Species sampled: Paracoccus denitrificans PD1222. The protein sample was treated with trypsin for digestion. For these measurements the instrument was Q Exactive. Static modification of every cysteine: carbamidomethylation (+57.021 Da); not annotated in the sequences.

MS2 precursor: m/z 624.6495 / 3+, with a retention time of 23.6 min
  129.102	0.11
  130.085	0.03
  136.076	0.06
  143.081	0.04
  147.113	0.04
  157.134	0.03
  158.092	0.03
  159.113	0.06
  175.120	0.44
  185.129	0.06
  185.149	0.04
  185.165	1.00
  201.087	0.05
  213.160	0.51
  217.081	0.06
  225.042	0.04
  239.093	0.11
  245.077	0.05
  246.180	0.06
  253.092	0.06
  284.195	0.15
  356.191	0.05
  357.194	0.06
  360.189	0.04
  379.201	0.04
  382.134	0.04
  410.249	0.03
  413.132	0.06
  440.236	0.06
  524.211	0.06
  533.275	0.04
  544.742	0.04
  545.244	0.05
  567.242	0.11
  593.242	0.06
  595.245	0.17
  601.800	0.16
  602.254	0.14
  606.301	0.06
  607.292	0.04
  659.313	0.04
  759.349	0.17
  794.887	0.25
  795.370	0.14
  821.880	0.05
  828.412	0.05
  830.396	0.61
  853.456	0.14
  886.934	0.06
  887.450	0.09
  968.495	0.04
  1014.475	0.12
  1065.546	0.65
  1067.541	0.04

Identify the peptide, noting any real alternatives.
#1 VLAAAEDHPDATQLHQR [0.99]

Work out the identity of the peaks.
175.120 -> y1, 440.236 -> y3, 853.456 -> y7, 968.495 -> y8, 1065.546 -> y9, 533.275 -> y9++, 601.800 -> y10++, 659.313 -> y11++, 759.349 -> y13++, 794.887 -> y14++, 830.396 -> y15++, 886.934 -> y16++, 213.160 -> b2, 284.195 -> b3, 158.092 -> y1-NH3, 821.880 -> y15-NH3++, 185.165 -> a2, 143.081 -> int. AA, 157.134 -> int. LA-CO, 185.129 -> int. LA, 201.087 -> int. AE, 217.081 -> int. ED-CO, 245.077 -> int. ED, 253.092 -> int. DH, 382.134 -> int. EDH